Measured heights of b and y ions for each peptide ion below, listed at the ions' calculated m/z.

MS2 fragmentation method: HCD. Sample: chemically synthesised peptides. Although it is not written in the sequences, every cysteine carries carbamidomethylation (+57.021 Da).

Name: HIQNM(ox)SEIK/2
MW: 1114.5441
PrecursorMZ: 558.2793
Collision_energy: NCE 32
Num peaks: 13
147.113 94 y1+
251.150 100 b2+
260.197 54 y2+
320.647 16 b5++
379.209 9 b3+
493.252 8 b4+
640.287 14 b5+
727.319 11 b6+
737.350 13 y6+
856.362 43 b7+
865.408 65 y7+
969.446 13 b8+
978.492 29 y8+

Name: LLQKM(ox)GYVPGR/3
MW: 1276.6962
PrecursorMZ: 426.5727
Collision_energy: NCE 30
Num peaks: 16
165.100 12 y3++
175.119 28 y1+
227.175 10 b2+
232.140 8 y2+
329.193 100 y3+
428.262 20 y4+
462.242 11 y8++
526.271 2 y9++
552.299 2 b10++
582.813 6 y10++
591.325 6 y5+
648.346 25 y6+
687.386 2 b6+
795.382 15 y7+
850.449 5 b7+
923.477 2 y8+

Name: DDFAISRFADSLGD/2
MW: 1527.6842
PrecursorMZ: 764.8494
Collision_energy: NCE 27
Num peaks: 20
134.045 23 y1+
191.066 43 y2+
231.061 20 b2+
304.150 31 y3+
378.130 59 b3+
449.167 85 b4+
506.209 11 y5+
562.251 23 b5+
613.278 30 b11++
698.331 15 b13++
805.384 23 b7+
880.416 18 y8+
952.452 16 b8+
967.448 99 y9+
1023.489 40 b9+
1080.532 49 y10+
1138.516 50 b10+
1151.569 34 y11+
1225.548 100 b11+
1338.632 35 b12+

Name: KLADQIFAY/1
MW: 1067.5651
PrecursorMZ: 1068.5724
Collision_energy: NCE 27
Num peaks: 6
313.223 7 b3+
428.250 16 b4+
556.309 21 b5+
669.393 100 b6+
816.461 75 b7+
887.499 98 b8+

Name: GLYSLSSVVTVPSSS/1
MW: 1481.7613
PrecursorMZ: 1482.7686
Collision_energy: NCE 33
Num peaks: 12
171.113 9 b2+
334.176 42 b3+
377.167 100 y4+
421.208 84 b4+
476.235 10 y5+
534.292 74 b5+
621.324 59 b6+
708.356 38 b7+
775.420 10 y8+
807.425 26 b8+
906.493 14 b9+
1007.541 14 b10+

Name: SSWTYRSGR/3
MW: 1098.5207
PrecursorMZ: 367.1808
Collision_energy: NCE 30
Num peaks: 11
175.071 13 b2+
175.119 7 y1+
232.140 2 y2+
238.140 2 y4++
319.172 10 y3+
319.672 11 y5++
370.196 65 y6++
463.236 100 y7++
506.752 48 y8++
638.337 1 y5+
739.385 3 y6+